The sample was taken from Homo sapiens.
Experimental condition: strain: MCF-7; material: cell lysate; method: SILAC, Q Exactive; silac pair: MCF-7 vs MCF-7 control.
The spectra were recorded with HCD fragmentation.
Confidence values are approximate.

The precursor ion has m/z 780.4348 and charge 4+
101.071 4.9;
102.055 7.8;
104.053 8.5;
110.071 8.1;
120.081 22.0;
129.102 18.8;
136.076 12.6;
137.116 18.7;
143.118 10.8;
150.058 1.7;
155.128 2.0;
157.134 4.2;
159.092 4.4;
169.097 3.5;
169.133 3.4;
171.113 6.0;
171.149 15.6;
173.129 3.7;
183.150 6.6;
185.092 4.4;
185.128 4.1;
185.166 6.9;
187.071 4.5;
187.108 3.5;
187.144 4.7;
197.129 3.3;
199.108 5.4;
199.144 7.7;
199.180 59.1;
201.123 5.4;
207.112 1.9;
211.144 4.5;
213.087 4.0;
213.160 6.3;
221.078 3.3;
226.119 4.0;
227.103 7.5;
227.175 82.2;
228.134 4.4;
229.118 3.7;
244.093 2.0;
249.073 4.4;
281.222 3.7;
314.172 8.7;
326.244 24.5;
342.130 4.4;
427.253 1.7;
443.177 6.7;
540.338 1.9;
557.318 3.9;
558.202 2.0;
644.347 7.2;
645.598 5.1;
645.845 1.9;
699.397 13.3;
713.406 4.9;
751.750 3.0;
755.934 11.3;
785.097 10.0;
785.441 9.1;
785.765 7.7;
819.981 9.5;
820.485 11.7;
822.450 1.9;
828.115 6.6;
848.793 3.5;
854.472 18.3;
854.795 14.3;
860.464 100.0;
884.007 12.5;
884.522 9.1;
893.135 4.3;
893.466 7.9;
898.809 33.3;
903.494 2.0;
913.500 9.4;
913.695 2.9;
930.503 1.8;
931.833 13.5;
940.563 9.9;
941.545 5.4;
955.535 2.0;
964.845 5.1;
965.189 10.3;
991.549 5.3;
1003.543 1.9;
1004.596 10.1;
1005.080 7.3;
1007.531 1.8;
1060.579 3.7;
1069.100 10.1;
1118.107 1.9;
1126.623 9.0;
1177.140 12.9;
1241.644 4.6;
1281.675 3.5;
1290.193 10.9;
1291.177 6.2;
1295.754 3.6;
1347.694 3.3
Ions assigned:
y9++: 557.318
y12++ +GVQ: 699.397
y13++ +L: 755.934
y14++ +K: 819.981
y15++ +Q: 884.007
y16++ +L: 940.563
y17++ +Q: 1004.596
y18++ +E: 1069.100
y19++ +D: 1126.623
y20++ +T: 1177.140
y20+++: 785.097
y21++ +E: 1241.644
y21+++: 828.115
y22++ +P: 1290.193
y22+++: 860.464
y23++ +D: 1347.694
y23+++: 898.809
y24+++ +V: 931.833
y25+++ +V: 964.845
b2 +LL: 227.175
b3 +V: 326.244
b5 +VD: 540.338
b18++: 1003.543
b26+++: 991.549
y18-NH3++: 1060.579
y19-NH3++: 1118.107
y22-NH3++: 1281.675
b17-H2O++: 930.503
a2: 199.180
int(LG-CO): 143.118
int(LG): 171.113
int(VV-CO): 171.149
int(DP-CO): 185.092
int(LV-CO): 185.166
int(PE-CO): 199.108
int(VV): 199.144
int(DP): 213.087
int(LV): 213.160
int(PE): 227.103
int(VQ): 228.134
int(VVD): 314.172
int(DPE): 342.130
int(LVVD): 427.253
int(DPET): 443.177
imm Q: 101.071
imm E: 102.055
y14++ M+1: 820.485
Best candidate: LLVVDPETDEQLQKLGVQVREELLRAQ (0.99)
PTMs: none | Formula: C136H232N38O45 | Cleavages seen: 16 of 26 | Protein: Na(+)/H(+) exchange regulatory cofactor NHE-RF1 (NHERF1, O14745) | Observed mass: 3117.710 Da | Order taken from the database: G16-Q18, V19-A26